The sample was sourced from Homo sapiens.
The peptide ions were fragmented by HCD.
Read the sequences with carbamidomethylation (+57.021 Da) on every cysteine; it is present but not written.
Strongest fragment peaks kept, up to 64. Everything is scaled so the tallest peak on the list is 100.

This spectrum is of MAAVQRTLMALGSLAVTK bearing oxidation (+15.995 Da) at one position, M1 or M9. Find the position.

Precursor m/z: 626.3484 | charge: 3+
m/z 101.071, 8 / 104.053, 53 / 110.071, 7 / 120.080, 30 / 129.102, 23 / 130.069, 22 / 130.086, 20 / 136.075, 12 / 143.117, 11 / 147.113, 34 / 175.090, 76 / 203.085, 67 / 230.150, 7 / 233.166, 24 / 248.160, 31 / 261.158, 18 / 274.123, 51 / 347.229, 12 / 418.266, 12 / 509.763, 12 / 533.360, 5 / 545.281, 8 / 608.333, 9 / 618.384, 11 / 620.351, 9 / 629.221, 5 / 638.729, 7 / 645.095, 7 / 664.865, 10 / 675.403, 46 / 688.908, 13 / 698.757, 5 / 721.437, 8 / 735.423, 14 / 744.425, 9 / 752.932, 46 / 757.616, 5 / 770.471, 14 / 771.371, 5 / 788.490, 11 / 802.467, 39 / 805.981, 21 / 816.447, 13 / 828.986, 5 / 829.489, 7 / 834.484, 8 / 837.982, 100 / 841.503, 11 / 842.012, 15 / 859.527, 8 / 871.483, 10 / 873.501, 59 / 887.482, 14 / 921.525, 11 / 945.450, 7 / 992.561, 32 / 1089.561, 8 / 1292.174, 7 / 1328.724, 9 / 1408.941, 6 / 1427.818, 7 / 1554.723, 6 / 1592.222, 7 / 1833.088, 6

Looking at b2 at 203.085, y16²⁺ at 837.982 and y17²⁺ at 873.501, the match is with M9, not with M1. The modification resides on M9; written in full, MAAVQRTLM(+15.99)ALGSLAVTK.

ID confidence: 99%
Annotated peaks: 837.982 is y16²⁺, 175.090 is a2, 203.085 is b2, 873.501 is y17²⁺, 104.053 is imm. M, 274.123 is b3, 675.403 is y7, 752.932 is y14²⁺, 802.467 is y15²⁺, 147.113 is y1, 248.160 is y2, 129.102 is y1-H2O, 805.981 is y16-CH4SO²⁺, 130.086 is y1-NH3, 842.012 is y17-CH4SO²⁺+i, 770.471 is y8-H2O, 688.908 is y13²⁺, 418.266 is y4, 509.763 is b9²⁺, 347.229 is y3, 618.384 is y6, 841.503 is y17-CH4SO²⁺, 788.490 is y8, 871.483 is b8, 744.425 is y14-NH3²⁺, 620.351 is precursor-H2O³⁺, 859.527 is y9, 101.071 is imm. Q, 1089.561 is b10, 545.281 is b10²⁺, 230.150 is y2-H2O, 829.489 is y16-H2O²⁺+i, 828.986 is y16-H2O²⁺